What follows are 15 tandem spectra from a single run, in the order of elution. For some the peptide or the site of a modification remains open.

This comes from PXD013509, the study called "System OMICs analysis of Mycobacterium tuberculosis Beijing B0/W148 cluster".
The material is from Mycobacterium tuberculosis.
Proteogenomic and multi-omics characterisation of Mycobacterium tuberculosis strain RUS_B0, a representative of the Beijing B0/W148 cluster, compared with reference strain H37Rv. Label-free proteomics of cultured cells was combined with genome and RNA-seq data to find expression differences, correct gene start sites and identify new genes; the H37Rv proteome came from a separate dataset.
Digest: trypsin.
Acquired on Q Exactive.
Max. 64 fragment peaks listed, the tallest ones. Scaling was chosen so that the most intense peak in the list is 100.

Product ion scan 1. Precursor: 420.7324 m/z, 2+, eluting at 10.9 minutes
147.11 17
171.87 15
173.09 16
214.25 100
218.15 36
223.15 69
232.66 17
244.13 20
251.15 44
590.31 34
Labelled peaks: y1 +K (147.11); y2 +A (218.15); y6 (590.31); b2 +HI (251.15); a2 (223.15); int TA (173.09); int TAA (244.13)
Top candidate: HITAAEAK (probable)
Modified residues: none
Chemical formula: C36H61N11O12
Explained intensity: 64%
Bonds covered: 3 of 7
Protein: Enoyl-CoA hydratase EchA19 (echA19, O53561)

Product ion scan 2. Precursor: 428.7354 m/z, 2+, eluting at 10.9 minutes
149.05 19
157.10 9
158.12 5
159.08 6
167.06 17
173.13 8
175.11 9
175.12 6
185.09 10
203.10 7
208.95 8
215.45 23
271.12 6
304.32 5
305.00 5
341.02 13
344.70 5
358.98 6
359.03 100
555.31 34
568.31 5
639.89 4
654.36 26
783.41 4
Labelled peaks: y1 +R (175.12); y5 (555.31); y6 +V (654.36); b2 +TT (203.10); b2-H2O (185.09); a2 (175.11)
Top candidate: TTVGSHVR (probable)
Modified residues: none
Chemical formula: C35H61N13O12
Explained intensity: 27%
Bonds covered: 3 of 7
Protein: Bifunctional protein GlmU (glmU, P9WMN3)

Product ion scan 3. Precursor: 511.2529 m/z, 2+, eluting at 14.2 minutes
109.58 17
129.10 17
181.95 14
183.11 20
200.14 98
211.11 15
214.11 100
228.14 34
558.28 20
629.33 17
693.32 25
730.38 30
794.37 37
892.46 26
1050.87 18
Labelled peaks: y7 (693.32); y8 +T (794.37); b2 +NL (228.14); y1-H2O (129.10); y8-CH4SO (730.38); b2-NH3 (211.11); a2 (200.14)
Top candidate: NLTAAAM[+15.9949]EGK (uncertain)

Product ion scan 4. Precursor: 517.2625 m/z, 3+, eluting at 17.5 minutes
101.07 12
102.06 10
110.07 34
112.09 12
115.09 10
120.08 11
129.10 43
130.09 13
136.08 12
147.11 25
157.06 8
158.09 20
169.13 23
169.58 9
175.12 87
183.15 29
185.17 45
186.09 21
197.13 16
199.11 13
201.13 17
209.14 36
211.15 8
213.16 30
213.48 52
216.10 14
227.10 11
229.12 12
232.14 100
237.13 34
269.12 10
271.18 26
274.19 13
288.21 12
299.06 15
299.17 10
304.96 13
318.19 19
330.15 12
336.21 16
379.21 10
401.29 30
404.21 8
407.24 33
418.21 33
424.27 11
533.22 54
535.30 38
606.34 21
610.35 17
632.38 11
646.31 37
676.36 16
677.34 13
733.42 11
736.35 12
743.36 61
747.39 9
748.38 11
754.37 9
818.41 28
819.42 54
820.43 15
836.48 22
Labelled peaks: y1 +R (175.12); y2 +G (232.14); y4 +AD (418.21); y5 +D (533.22); y6 +I (646.31); y7 +P (743.36); b2 +HV (237.13); b3 +V (336.21); b4 +A (407.24); b5 +Q (535.30); b6 +A (606.34); b8++ +NS (404.21); y1-NH3 (158.09); b3-H2O (318.19); a2 (209.14); int AN (186.09); int ID (229.12); int VAQ (299.17); imm. Q (101.07); imm. H (110.07); imm. R-NH3 (112.09)
Top candidate: HVVAQANSPIDADGR (secure)
Modified residues: none
Chemical formula: C64H104N22O23
Explained intensity: 47%
Bonds covered: 11 of 14
Protein: DNA-directed RNA polymerase subunit beta (rpoB, P9WGY9)

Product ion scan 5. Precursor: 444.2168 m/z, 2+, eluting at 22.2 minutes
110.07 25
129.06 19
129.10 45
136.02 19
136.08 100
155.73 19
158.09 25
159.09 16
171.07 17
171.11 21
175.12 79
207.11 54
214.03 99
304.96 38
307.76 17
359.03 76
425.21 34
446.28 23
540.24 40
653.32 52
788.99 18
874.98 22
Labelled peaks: y1 +R (175.12); y3 +SY (425.21); y4 +D (540.24); y5 +I (653.32); y1-NH3 (158.09); a2 (207.11); imm. Y (136.08)
Top candidate: AYIDSYR (secure)
Modified residues: none
Chemical formula: C40H58N10O13
Explained intensity: 45%
Bonds covered: 4 of 6
Protein: NAD-specific glutamate dehydrogenase (gdh, O53203)

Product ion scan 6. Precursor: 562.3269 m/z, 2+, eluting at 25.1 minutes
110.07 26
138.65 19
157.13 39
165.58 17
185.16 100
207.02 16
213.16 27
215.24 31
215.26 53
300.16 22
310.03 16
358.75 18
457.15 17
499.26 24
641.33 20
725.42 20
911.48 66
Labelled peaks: y5 (499.26); y7 +IL (725.42); y9 +GE (911.48); b2 +LV (213.16); a2 (185.16); imm. H (110.07)
Top candidate: LVGEILHGTGK (probable)
Modified residues: none
Chemical formula: C50H86N14O15
Explained intensity: 50%
Bonds covered: 3 of 10
Protein: Phosphoserine phosphatase SerB1 (serB1, P9WGJ3)

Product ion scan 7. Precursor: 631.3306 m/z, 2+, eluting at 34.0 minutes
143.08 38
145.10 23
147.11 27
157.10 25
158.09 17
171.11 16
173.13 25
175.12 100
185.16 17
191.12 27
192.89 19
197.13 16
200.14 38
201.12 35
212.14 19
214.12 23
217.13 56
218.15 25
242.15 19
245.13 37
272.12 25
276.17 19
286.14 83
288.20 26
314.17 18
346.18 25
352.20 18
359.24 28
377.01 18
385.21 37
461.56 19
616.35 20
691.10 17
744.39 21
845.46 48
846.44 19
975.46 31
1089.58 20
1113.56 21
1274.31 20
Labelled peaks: y1 +K (147.11); y2 +A (218.15); y6 (616.35); y7 +Q (744.39); y8 +T (845.46); y10 +PF (1089.58); y2-H2O (200.14); y2-NH3 (201.12); a2 (145.10); a3 (242.15); int PFT (346.18)
Top candidate: TAPFTQAVNNAK (secure)
Modified residues: none
Chemical formula: C55H88N16O18
Explained intensity: 27%
Bonds covered: 6 of 11
Protein: UPF0603 protein Rv2345 (Rv2345, P9WFJ5)

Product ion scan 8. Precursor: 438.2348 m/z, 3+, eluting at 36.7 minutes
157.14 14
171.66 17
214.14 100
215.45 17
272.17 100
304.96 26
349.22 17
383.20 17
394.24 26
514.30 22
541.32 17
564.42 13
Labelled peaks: y2 +PR (272.17); y4 +LE (514.30); b4 (394.24); b5 +F (541.32); y3-H2O (383.20)
Top candidate: KPPAFEELEPR (probable)
Modified residues: none
Chemical formula: C60H93N15O18
Explained intensity: 47%
Bonds covered: 4 of 10
Protein: ATP synthase subunit beta (atpD, P9WPU5)

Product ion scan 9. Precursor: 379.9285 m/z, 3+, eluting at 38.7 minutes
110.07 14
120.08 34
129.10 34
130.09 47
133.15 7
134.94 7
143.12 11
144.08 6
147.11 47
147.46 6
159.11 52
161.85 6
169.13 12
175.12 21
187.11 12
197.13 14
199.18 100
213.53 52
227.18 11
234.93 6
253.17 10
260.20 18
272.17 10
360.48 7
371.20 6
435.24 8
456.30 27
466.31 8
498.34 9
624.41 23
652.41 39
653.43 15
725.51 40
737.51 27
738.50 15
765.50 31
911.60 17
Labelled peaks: y1 +K (147.11); y2 +L (260.20); y6 (725.51); y8 +SV (911.60); y8++ (456.30); b2 +LI (227.18); y1-H2O (129.10); y1-NH3 (130.09); a2 (199.18)
Top candidate: LISVLRPVLK (probable)
Modified residues: none
Chemical formula: C54H100N14O12
Explained intensity: 42%
Bonds covered: 4 of 9

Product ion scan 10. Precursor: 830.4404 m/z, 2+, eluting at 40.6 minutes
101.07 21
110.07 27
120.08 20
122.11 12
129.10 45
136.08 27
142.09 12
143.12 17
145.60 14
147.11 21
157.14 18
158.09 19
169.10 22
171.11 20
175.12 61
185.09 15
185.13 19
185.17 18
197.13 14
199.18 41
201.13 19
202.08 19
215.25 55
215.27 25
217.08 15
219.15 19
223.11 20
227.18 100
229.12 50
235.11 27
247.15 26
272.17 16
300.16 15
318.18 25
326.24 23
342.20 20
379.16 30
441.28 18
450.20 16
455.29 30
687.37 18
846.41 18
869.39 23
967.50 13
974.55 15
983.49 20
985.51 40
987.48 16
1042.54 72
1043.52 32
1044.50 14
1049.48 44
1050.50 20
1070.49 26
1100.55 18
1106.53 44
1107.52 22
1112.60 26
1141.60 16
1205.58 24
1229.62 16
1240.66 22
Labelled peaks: y1 +R (175.12); y12 (1106.53); y13 +V (1205.58); b2 +IL (227.18); b3 +V (326.24); b4 +E (455.29); y1-NH3 (158.09); y11-CH4SO (985.51); y13-CH4SO (1141.60); a2 (199.18); int GGS (202.08); int LVE (342.20)
Top candidate: ILVEVGPGGSLTGSAM[+15.9949]R (probable)
Modified residues: oxidation on M16
Chemical formula: C70H122N20O24S
Explained intensity: 27%
Bonds covered: 5 of 16
Protein: Phenolphthiocerol/phthiocerol polyketide synthase subunit E (ppsE, P9WQE1)

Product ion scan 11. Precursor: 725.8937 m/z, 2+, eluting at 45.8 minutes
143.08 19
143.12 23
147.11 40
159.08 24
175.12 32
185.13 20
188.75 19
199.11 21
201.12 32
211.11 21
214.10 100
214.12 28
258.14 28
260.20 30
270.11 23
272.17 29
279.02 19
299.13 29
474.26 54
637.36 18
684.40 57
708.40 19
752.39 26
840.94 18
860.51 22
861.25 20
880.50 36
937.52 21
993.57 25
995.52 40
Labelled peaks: y1 +K (147.11); y2 +I (260.20); y5 +FTE (637.36); y6 +D (752.39); y8 +IK (993.57); b2 +AA (143.08)
Top candidate: AAVSEIKDFTEIK (secure)
Modified residues: none
Chemical formula: C65H107N15O22
Explained intensity: 18%
Bonds covered: 6 of 12
Protein: Multifunctional 2-oxoglutarate metabolism enzyme (kgd, P9WIS5)

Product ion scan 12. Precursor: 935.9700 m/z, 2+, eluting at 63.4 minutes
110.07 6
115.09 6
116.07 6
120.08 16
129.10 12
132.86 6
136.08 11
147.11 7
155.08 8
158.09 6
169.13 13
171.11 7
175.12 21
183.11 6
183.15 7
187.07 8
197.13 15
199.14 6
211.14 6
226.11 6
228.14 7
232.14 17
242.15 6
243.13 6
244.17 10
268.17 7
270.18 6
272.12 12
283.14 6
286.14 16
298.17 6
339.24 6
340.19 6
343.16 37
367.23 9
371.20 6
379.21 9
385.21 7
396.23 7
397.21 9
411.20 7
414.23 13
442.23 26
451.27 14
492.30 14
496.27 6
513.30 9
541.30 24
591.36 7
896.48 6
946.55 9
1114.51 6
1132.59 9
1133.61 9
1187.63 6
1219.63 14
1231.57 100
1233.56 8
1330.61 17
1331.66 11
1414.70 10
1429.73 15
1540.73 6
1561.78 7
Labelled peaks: y1 +R (175.12); y3 +YL (451.27); y11 (1231.57); y13 +VV (1429.73); b3 +GVD (272.12); b4 +A (343.16); b5 +V (442.23); b6 +V (541.30); y1-NH3 (158.09); a2 (129.10); a5 (414.23); a6 (513.30); int PG (155.08); int VP-CO (169.13); int AV (171.11); int DA (187.07); int VP (197.13); int VV (199.14); int AVV (270.18); int VDA (286.14); int VDAV (385.21); imm. F (120.08); imm. Y (136.08)
Top candidate: GVDAVVVPGGFSYGDYLR (probable)
Modified residues: none
Chemical formula: C86H127N21O26
Explained intensity: 56%
Bonds covered: 7 of 17
Protein: Phosphoribosylformylglycinamidine synthase subunit PurQ (purQ, P9WHL5)

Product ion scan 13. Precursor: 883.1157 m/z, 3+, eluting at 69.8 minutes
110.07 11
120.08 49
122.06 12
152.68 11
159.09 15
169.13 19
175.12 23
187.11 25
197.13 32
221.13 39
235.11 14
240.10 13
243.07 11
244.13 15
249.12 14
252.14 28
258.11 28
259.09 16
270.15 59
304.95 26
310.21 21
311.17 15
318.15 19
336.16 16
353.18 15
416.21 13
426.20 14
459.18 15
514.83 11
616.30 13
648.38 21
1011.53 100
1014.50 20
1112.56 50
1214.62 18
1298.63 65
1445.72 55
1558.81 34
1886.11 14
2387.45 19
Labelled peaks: y1 +R (175.12); y6 (648.38); y9 +PEH (1011.53); y10 +T (1112.56); y11 +W (1298.63); y12 +F (1445.72); y13 +I (1558.81); b2 +VS (187.11); b3-H2O (270.15); int AAD (258.11); int PVI (310.21); int NPV (311.17); imm. H (110.07); imm. F (120.08); imm. W (159.09)
Top candidate: VSTFSAADNPVIFWTPEHGAFVVR (probable)
Modified residues: none
Chemical formula: C124H179N31O34
Explained intensity: 57%
Bonds covered: 8 of 23

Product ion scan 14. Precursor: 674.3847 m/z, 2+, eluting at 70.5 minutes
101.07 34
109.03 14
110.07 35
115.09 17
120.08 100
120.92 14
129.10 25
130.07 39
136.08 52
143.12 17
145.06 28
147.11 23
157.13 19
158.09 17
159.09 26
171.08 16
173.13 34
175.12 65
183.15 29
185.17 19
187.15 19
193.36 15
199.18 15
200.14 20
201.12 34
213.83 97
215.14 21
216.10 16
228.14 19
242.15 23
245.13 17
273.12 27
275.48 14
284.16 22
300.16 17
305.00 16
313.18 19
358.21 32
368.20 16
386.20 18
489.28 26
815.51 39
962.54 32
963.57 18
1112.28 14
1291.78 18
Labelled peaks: y1 +K (147.11); y8 (815.51); b2 +SG (145.06); b3 +A (216.10); b4 +G (273.12); b5 +L (386.20); y1-H2O (129.10); b5-H2O (368.20); a5 (358.21); int AGL (242.15); int IAQ (313.18); imm. Q (101.07); imm. F (120.08)
Top candidate: SGAGLFGSIAQLVK (probable)
Modified residues: none
Chemical formula: C61H102N16O18
Explained intensity: 32%
Bonds covered: 6 of 13
Protein: Chromosome partition protein Smc (smc, P9WGF3)

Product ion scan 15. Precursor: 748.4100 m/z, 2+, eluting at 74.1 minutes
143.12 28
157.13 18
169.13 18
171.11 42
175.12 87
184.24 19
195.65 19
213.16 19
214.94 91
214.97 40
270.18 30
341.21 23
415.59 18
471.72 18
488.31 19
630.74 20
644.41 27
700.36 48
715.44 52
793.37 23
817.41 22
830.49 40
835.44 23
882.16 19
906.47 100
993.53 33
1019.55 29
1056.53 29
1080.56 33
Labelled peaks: y1 +R (175.12); y6 (700.36); y9 +NEL (1056.53); b2 +GI (171.11); b3 +V (270.18); b4 +A (341.21); a2 (143.12)
Top candidate: GIVAVNELPDLAER (probable)
Modified residues: none
Chemical formula: C65H110N18O22
Explained intensity: 29%
Bonds covered: 6 of 13